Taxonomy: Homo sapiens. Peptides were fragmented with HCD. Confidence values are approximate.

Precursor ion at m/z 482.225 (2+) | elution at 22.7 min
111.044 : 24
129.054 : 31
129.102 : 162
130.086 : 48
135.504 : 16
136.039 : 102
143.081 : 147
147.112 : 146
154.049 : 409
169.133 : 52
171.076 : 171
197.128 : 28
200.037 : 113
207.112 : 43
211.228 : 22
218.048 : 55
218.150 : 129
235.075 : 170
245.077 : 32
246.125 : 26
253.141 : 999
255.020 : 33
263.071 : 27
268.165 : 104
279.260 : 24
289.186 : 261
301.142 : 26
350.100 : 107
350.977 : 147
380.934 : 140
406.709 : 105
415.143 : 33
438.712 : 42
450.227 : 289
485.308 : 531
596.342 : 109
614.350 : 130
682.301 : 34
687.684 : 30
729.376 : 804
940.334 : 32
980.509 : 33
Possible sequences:
1) SM(ox)DEPVAAK - 99%
Mods: oxidation on M2
Share of listed intensity explained: 61%
Bond coverage: 7 of 8
Taxon: Homo sapiens
Observed mass: 962.435 Da
Stretches of unproven order: P5-V6
Peaks accounted for: 147.112 y1 | 218.150 y2 | 289.186 y3 | 485.308 y5 | 614.350 y6 | 729.376 y7 | 438.712 y8++ | 235.075 b2 | 350.100 b3 | 129.102 y1-H2O | 130.086 y1-NH3 | 596.342 y6-H2O | 406.709 y8-CH4SO++ | 171.076 b2-CH4SO | 415.143 b4-CH4SO | 682.301 b7-CH4SO | 450.227 precursor-CH4SO++ | 143.081 int. AA | 169.133 int. PV-CO | 197.128 int. PV | 245.077 int. DE | 263.071 int. M(ox)D | 268.165 int. PVA